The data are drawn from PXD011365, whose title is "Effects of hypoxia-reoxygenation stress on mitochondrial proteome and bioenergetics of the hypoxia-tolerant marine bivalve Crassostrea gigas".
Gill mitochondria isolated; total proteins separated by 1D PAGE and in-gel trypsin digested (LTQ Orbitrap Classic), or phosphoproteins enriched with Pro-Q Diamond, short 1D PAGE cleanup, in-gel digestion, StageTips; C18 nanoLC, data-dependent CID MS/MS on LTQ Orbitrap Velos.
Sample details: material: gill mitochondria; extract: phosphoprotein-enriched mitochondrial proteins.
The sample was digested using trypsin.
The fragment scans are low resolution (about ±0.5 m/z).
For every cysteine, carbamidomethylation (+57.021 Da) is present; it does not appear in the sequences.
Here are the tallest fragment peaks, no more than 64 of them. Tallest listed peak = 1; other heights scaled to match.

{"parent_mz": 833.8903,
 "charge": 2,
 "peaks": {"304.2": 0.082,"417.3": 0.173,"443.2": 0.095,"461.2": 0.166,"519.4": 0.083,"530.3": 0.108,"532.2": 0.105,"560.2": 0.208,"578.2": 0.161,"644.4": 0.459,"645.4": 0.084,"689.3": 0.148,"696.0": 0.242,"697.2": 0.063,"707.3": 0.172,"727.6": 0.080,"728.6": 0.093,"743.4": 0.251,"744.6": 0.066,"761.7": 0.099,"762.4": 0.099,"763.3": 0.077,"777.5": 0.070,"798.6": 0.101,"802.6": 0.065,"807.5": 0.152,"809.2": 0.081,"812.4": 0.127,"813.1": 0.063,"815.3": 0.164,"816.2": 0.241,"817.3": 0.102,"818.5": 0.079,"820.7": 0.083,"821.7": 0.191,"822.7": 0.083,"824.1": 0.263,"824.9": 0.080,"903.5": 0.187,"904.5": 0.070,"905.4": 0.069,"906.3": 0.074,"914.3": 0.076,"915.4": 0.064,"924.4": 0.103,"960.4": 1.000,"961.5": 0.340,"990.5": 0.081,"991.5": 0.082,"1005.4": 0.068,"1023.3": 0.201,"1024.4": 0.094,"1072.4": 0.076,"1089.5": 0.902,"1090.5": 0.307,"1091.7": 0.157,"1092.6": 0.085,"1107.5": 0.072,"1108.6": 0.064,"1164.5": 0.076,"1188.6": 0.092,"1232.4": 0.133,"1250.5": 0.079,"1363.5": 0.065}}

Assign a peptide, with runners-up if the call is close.
EFSDVEGCVNLLER
Confidence in the match: high, 99%

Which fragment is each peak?
304.2 y_2
417.3 y_3
461.2 b_4-H2O
530.3 y_4
560.2 b_5-H2O
578.2 b_5
644.4 y_5
645.4 y_5 13C
689.3 b_6-H2O
696.0 y_12++
707.3 b_6
743.4 y_6
744.6 y_6 13C
903.5 y_7
904.5 y_7 13C
906.3 b_8-H2O
924.4 b_8
960.4 y_8
961.5 y_8 13C
1005.4 b_9-H2O
1023.3 b_9
1024.4 b_9 13C
1072.4 y_9-NH3
1089.5 y_9
1090.5 y_9 13C
1188.6 y_10
1232.4 b_11-H2O
1250.5 b_11
1363.5 b_12